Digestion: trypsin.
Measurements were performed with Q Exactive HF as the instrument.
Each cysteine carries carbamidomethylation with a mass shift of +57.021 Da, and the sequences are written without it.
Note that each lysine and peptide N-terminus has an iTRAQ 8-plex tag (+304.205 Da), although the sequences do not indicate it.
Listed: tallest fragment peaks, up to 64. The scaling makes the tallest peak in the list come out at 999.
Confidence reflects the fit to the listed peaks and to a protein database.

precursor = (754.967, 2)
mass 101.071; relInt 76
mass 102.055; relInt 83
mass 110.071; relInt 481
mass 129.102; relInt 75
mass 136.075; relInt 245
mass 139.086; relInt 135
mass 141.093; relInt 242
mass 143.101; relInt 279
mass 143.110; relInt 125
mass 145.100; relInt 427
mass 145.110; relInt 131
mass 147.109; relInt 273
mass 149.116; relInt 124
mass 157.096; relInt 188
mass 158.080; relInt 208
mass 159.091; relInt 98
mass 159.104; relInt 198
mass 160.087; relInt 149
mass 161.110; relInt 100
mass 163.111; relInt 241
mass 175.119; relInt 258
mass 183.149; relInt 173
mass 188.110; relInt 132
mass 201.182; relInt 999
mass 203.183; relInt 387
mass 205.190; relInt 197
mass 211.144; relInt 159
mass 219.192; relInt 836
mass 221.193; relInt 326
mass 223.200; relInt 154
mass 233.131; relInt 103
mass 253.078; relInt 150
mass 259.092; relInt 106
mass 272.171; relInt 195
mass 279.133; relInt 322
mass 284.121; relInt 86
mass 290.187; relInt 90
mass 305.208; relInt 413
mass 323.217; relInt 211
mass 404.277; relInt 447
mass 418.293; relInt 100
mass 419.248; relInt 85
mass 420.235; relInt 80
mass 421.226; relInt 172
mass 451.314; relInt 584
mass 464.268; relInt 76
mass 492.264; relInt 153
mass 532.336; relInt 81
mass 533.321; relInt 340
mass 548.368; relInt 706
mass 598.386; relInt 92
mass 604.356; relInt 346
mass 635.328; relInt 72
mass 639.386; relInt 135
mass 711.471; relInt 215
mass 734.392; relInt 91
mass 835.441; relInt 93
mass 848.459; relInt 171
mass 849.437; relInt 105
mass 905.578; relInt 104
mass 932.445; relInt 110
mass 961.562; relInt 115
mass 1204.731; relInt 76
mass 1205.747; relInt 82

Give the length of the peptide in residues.
Its length is 8 residues.

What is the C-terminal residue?
It is lysine (K).

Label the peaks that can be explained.
451.31 = y1 +K, 548.37 = y2 +P, 905.58 = y5 +PFI, 404.28 = b1 +V, 533.32 = b2 +E, 604.36 = b3 +A, 961.56 = b6 +PFI, 102.06 = Imm-E, 305.21 = whole tag

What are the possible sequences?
{"VEAPFIPK": "95%"}

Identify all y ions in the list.
y1, y2 and y5.

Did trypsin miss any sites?
No missed sites.

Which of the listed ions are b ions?
b1, b2, b3 and b6.

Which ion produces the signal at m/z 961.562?
Peak at m/z 961.562, assigned b6: the first 6 residues (VEAPFI), charge 1+.